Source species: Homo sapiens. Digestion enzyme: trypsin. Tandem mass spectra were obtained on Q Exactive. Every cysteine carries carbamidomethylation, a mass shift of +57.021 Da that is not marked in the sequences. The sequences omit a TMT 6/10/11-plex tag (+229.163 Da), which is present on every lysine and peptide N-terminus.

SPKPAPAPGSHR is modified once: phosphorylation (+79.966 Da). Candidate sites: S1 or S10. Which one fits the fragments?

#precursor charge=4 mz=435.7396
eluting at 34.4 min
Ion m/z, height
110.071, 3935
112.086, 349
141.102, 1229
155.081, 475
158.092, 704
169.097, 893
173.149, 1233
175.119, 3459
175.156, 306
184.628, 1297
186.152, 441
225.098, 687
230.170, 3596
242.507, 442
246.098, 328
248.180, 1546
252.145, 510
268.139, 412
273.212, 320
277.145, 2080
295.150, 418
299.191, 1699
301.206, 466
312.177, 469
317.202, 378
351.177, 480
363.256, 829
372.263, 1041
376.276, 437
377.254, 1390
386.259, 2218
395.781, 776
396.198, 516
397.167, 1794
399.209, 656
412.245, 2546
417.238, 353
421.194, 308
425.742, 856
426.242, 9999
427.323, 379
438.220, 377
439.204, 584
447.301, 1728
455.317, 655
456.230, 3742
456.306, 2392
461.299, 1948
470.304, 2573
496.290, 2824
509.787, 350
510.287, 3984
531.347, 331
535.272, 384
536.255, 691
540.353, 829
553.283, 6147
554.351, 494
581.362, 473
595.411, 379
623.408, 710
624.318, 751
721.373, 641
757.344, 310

The observation of b3++ at 426.242, b5++ at 510.287 and y5 at 553.283 is consistent with S1 and inconsistent with S10. S(+79.97)PKPAPAPGSHR, with S1 as the site.

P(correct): 99%
Ion assignments: 175.119: y1, 312.177: y2, 399.209: y3, 456.230: y4, 553.283: y5, 277.145: y5++, 624.318: y6, 721.373: y7, 397.167: b1, 426.242: b3++, 510.287: b5++, 158.092: y1-NH3, 295.150: y2-NH3, 438.220: y4-H2O, 439.204: y4-NH3, 535.272: y5-H2O, 536.255: y5-NH3, 268.139: y5-H2O++, 377.254: b3-H3PO4++, 417.238: b3-H2O++, 461.299: b5-H3PO4++, 141.102: internal PA-CO, 155.081: internal PG, 169.097: internal PA, 225.098: internal SH, 427.323: internal PK-CO, 455.317: internal PK, 623.408: internal PKPA, 110.071: immonium H, 112.086: immonium R-NH3, 230.170: cleaved tag